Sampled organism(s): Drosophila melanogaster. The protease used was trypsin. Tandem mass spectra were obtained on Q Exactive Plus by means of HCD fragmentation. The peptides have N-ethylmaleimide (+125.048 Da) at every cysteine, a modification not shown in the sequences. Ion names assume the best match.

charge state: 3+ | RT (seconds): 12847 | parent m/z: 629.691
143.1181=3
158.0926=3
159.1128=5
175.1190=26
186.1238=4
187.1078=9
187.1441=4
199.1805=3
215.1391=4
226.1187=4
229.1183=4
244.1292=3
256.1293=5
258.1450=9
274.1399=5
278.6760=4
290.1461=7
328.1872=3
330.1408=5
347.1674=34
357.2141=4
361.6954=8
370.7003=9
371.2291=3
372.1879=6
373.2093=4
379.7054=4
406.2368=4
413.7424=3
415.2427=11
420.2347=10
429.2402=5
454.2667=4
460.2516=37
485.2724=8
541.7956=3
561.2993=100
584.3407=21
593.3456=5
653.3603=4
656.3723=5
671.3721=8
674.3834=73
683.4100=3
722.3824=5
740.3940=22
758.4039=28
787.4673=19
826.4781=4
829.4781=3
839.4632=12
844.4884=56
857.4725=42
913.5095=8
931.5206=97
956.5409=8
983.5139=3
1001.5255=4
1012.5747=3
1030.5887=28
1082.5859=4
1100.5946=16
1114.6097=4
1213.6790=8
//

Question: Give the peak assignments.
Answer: y_1-NH3 158.0926, VS-CO internal 159.1128, y_1 175.1190, GK internal 186.1238, VS internal 187.1078, LT-CO internal 187.1441, LT internal 215.1391, DL internal 229.1183, KD internal 244.1292, VSS-H2O internal 256.1293, SGL internal 258.1450, VSS internal 274.1399, y_2 290.1461, DLV internal 328.1872, y_3-NH3 330.1408, y_3 347.1674, KDL internal 357.2141, b_8-H2O++ 370.7003, SGLL internal 371.2291, b_4 372.1879, VSSV internal 373.2093, b_8++ 379.7054, y_8-H2O++ 413.7424, b_9-H2O++ 420.2347, b_9++ 429.2402, y_4 460.2516, b_5 485.2724, b_12-H2O++ 541.7956, y_5 561.2993, b_6 584.3407, b_7-H2O 653.3603, y_6-H2O 656.3723, b_7 671.3721, y_6 674.3834, b_8-H2O 740.3940, b_8 758.4039, y_7 787.4673, y_8-H2O 826.4781, a_9 829.4781, b_9-H2O 839.4632, y_8 844.4884, b_9 857.4725, y_9-H2O 913.5095, y_9 931.5206, b_10 956.5409, y_10-H2O 1012.5747, y_10 1030.5887, b_12-H2O 1082.5859, b_12 1100.5946, b_13 1213.6790

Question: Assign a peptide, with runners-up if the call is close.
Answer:
#1 AGKDLVSSVVSGLLTIGDR (confidence 99%)

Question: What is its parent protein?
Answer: ATP-citrate synthase (Q6AWP8), residues 928 to 946 (not unique: other genes encoding it, 1).

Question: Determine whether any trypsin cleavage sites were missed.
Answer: 1, namely after K3.

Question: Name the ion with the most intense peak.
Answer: The identity of the m/z 561.2993 peak is y_5: the last 5 residues (TIGDR), charge 1+.